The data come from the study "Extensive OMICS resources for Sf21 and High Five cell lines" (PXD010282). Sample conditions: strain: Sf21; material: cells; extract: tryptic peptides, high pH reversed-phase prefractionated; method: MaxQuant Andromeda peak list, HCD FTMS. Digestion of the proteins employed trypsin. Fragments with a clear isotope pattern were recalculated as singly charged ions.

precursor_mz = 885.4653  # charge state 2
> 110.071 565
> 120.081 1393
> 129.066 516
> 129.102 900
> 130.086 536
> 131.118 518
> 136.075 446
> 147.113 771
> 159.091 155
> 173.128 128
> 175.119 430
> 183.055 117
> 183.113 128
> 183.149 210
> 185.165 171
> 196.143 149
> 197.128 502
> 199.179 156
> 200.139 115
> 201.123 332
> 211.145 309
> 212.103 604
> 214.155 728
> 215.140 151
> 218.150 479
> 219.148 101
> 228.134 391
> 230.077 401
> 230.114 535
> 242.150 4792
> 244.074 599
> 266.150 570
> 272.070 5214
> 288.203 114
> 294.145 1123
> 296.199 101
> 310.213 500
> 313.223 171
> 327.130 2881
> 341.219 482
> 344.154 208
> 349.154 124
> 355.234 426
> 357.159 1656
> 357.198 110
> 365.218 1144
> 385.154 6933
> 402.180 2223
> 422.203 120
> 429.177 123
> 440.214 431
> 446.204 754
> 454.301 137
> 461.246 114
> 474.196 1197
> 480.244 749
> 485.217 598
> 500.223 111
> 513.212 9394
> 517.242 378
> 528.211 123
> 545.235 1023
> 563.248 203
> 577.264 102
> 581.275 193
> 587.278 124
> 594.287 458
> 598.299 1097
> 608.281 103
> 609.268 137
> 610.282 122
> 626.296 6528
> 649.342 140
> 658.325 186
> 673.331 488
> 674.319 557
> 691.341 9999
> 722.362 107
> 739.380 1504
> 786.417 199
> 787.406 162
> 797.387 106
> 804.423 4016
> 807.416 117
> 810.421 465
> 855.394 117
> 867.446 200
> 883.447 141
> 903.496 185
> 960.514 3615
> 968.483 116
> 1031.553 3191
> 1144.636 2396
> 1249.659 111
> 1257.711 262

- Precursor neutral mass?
  With 1.00728 as the proton mass, (m/z − 1.00728) × 2 = 1768.916 Da.

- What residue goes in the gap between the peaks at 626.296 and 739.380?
  The spacing comes out at 113.084. That corresponds to leucine or isoleucine (L/I), residue mass 113.084.

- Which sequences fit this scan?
  1) [Gln->pyro-Glu]-QC[Carbamidomethyl]LQILAGVLPNDFAK: 0.99

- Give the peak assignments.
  {"y(1)": 147.11, "y(2)": 218.15, "y(3)": 365.22, "y(4)": 480.24, "y(5)": 594.29, "y(6)": 691.34, "y(7)": 804.42, "y(8)": 903.50, "y(9)": 960.51, "y(10)": 1031.55, "y(11)": 1144.64, "y(12)": 1257.71, "b(2)": 272.07, "b(3)": 385.15, "b(4)": 513.21, "b(5)": 626.30, "b(6)": 739.38, "b(7)": 810.42, "b(8)": 867.45, "y(1)-H2O": 129.10, "y(1)-NH3": 130.09, "y(2)-H2O": 200.14, "y(2)-NH3": 201.12, "y(5)-NH3": 577.26, "y(6)-H2O": 673.33, "y(6)-NH3": 674.32, "y(7)-H2O": 786.42, "b(5)-H2O": 608.28, "b(5)-NH3": 609.27, "a(2)": 244.07, "a(3)": 357.16, "a(4)": 485.22, "a(5)": 598.30, "int. AG": 129.07, "int. LP-CO": 183.15, "int. LP": 211.15, "int. PN": 212.10, "int. LQ-CO": 214.16, "int. AGV": 228.13, "int. ND": 230.08, "int. LQ": 242.15, "int. VLP": 310.21, "int. PND": 327.13, "int. LAGV": 341.22, "int. LQI": 355.23, "int. C[Carbamidomethyl]LQ": 402.18, "int. LPND": 440.21, "int. PNDF": 474.20, "int. PNDFA": 545.24, "imm F": 120.08}